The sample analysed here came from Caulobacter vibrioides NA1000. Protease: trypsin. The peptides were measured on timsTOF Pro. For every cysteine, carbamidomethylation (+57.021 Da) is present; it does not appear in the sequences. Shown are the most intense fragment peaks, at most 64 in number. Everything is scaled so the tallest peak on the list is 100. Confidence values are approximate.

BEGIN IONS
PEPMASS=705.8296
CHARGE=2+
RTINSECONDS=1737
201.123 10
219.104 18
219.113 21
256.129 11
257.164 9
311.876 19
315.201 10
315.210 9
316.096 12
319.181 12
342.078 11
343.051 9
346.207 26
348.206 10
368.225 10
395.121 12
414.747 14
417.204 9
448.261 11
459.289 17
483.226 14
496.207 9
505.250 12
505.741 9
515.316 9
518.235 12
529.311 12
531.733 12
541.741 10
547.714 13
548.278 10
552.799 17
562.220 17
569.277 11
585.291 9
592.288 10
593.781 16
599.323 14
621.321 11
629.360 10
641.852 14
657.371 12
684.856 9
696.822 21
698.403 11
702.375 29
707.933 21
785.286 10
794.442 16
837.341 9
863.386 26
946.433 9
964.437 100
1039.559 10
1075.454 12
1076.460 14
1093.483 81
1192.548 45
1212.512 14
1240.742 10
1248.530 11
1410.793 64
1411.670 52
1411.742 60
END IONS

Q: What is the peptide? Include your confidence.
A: {"AFVETCDQ(deam)LAQK": "95%"}

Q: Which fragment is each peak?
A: 346.207 = y3, 459.289 = y4, 863.386 = y7, 964.437 = y8, 1093.483 = y9, 1192.548 = y10, 219.113 = b2, 548.278 = b5, 946.433 = y8-H2O, 1075.454 = y9-H2O, 1076.460 = y9-NH3, 696.822 = prec-H2O++

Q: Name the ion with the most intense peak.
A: The ion y8 accounts for m/z 964.437: the last 8 residues (TCDQLAQK), charge 1+.